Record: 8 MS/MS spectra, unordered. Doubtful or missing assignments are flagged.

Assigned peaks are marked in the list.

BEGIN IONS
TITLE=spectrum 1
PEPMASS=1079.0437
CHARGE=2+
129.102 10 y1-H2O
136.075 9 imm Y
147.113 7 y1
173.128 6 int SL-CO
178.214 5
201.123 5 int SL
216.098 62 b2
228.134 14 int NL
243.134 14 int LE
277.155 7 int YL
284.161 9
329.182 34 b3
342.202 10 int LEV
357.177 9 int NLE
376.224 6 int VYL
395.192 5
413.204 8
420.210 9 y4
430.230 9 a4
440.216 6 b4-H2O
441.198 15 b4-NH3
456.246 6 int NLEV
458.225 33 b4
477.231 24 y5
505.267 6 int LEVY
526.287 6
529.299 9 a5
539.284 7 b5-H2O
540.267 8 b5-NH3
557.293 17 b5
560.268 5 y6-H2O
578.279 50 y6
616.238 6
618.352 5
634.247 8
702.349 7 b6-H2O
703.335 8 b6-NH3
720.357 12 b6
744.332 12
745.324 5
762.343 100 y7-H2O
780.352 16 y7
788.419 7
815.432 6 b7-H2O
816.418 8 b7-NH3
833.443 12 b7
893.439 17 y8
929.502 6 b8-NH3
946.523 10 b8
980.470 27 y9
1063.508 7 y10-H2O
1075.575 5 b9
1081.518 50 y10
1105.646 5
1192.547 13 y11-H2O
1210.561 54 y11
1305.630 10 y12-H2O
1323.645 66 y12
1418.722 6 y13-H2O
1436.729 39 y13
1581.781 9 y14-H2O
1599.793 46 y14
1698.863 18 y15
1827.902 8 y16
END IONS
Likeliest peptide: TNLEVYLLETSLW[Oxidation]TGGSEK selected as M+1, very high
Mods: oxidation on W13 | Residues the ladder does not order: T1-N2, G16-E18

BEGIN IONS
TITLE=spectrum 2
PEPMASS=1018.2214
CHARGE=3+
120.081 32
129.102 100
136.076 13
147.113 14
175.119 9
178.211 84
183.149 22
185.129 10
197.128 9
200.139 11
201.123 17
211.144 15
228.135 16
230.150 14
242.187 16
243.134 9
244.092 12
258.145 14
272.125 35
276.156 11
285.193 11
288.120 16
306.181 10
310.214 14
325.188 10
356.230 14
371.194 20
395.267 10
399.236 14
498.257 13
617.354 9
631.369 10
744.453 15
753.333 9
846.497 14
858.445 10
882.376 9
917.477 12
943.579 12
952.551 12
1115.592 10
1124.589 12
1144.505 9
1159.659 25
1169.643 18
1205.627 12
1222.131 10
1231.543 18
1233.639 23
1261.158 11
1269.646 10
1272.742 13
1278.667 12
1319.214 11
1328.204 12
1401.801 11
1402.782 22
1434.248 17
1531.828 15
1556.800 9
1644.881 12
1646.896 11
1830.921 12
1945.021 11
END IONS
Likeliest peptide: no peptide assigned

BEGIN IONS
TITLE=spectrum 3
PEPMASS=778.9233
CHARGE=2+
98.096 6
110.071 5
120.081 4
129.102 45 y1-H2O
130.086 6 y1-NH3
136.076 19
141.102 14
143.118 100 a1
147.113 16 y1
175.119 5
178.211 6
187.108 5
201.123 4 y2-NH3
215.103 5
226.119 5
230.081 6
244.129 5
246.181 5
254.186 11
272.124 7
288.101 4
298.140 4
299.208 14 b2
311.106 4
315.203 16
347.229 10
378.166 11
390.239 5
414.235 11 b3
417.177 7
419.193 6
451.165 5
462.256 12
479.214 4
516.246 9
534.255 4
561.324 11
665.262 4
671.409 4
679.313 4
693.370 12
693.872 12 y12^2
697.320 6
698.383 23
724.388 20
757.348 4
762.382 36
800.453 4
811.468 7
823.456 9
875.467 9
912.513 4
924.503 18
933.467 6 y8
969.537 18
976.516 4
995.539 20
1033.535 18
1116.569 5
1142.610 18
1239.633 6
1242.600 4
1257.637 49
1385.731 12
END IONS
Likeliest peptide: [Acetyl]-KKN[Deamidated]PIIDENLMAK, moderate; [Acetyl]-KKNPIIDENLMAK selected as M+1, very low

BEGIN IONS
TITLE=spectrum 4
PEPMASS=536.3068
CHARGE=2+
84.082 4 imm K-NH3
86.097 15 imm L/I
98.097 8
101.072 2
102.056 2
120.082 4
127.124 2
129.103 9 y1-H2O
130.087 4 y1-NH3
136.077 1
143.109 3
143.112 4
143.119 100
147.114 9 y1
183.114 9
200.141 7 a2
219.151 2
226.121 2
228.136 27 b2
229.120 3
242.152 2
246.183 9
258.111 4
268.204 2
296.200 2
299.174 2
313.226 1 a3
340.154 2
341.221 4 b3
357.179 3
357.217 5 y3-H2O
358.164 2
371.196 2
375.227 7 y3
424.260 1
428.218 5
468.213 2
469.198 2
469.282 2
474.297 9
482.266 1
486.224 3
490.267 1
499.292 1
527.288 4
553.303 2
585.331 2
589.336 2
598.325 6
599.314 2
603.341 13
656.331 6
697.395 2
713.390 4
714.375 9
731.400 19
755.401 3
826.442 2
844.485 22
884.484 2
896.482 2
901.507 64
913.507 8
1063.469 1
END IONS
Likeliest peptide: LNIKNNN[Deamidated]LK, low; LNIKNN[Deamidated]NLK, very low; LNIKN[Deamidated]NNLK, very low

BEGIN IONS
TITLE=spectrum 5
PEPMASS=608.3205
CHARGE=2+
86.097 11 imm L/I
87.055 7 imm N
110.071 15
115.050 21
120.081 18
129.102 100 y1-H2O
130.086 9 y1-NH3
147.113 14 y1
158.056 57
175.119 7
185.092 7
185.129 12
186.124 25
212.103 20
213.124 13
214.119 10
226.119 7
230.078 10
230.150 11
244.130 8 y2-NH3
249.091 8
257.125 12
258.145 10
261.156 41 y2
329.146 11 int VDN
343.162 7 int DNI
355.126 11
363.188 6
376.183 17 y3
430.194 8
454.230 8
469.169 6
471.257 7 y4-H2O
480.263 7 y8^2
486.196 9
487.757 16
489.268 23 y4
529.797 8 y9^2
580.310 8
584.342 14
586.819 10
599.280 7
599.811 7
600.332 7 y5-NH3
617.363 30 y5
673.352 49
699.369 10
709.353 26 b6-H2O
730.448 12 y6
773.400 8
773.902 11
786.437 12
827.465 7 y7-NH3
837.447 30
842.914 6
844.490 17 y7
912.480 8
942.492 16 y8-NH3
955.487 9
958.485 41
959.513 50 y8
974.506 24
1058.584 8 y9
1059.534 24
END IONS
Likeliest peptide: [Acetyl]-N[Deamidated]VDNIKIDNK, moderate; [Acetyl]-NVDNIKIDNK selected as M+1, very low

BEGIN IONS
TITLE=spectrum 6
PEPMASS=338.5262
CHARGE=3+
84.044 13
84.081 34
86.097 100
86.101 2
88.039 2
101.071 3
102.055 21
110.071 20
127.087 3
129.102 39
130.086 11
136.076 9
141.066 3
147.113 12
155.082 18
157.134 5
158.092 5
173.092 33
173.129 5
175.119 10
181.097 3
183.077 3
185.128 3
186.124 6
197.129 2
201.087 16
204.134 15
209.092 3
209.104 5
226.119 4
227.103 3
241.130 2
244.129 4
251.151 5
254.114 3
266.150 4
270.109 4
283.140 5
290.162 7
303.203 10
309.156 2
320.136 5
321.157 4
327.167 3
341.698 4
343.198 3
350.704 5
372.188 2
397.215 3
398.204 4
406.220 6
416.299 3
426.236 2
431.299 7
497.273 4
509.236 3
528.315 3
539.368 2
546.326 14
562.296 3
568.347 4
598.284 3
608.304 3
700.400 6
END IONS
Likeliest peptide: none found

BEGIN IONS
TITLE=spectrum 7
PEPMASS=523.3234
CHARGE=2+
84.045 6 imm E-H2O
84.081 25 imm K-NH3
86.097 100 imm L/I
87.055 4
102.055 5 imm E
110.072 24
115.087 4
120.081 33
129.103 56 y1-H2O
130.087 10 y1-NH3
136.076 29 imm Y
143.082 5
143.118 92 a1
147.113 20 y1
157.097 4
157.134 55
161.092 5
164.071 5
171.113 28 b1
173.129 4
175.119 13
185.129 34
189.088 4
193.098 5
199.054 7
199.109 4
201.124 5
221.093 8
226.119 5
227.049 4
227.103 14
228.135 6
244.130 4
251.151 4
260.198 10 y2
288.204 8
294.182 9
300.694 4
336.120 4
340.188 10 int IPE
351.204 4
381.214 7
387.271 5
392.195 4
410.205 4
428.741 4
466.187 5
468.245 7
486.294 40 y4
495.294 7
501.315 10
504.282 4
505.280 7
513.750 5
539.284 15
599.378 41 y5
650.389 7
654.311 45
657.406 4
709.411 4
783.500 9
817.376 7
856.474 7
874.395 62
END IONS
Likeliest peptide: [Acetyl]-KYLIPEIK, high
Mods: acetylation on the N-terminus | Residues the ladder does not order: Y2-L3, P5-E6

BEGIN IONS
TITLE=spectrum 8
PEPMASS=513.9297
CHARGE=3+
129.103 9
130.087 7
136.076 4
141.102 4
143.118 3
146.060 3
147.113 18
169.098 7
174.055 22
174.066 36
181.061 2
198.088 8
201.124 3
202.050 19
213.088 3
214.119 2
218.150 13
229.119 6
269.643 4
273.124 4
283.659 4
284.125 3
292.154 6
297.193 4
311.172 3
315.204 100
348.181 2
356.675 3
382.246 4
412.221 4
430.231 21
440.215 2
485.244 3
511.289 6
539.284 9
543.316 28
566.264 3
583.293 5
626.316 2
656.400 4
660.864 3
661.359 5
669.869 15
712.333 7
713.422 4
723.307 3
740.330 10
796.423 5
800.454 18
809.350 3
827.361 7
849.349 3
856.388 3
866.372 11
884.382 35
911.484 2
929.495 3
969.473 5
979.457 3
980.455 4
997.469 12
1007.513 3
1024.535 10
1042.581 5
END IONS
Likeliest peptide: not identified

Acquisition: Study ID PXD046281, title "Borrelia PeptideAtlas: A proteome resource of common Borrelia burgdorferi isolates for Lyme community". This sample is of Borreliella burgdorferi origin.